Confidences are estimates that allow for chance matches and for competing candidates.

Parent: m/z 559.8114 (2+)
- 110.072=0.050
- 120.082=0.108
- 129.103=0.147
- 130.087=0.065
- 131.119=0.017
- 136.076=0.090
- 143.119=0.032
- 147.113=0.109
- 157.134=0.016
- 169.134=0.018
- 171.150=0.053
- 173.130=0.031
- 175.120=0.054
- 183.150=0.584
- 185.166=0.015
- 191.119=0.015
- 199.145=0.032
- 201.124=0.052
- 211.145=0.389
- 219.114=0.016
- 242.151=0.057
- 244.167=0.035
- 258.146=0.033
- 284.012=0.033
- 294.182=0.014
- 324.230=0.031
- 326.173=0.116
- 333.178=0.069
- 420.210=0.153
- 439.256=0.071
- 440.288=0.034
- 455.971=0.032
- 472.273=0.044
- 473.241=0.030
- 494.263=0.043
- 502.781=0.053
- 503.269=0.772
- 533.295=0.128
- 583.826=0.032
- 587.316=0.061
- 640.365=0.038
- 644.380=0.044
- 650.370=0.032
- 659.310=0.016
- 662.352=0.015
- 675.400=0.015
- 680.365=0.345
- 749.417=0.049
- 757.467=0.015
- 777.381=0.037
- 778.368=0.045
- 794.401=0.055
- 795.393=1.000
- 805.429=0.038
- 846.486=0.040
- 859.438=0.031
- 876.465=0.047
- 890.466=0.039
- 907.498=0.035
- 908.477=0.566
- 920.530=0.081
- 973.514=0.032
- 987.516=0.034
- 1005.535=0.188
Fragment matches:
y1 147.113
y3 333.178
y4 420.210
y5 533.295
y6 680.365
y7 795.393
y8 908.477
y9 1005.535
y9++ 503.269
b2 211.145
b3 324.230
b4 439.256
y1-H2O 129.103
y1-NH3 130.087
y2-H2O 258.146
y6-H2O 662.352
y7-H2O 777.381
y7-NH3 778.368
y8-H2O 890.466
y9-H2O 987.516
y9-H2O++ 494.263
a2 183.150
internal LS-CO 173.130
internal LS 201.124
internal PLN(+0.98) 326.173
internal PLN(+0.98)F 473.241
Imm-F 120.082
Possible identities: {"LPLN(+0.98)FLSGEK": "99%"}
Calculated mass: 1117.6019 Da; Precursor mass error: +5.6 ppm; Explained intensity: 79%; Backbone bonds with an ion: 8 of 9; Source protein: N-alpha-acetyltransferase 15, NatA auxiliary subunit (NAA15, Q9BXJ9); Organism: Homo sapiens; Measured neutral mass: 1117.608 Da

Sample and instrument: The sample originates from Homo sapiens. Digestion protease: trypsin. Acquired with HCD fragmentation.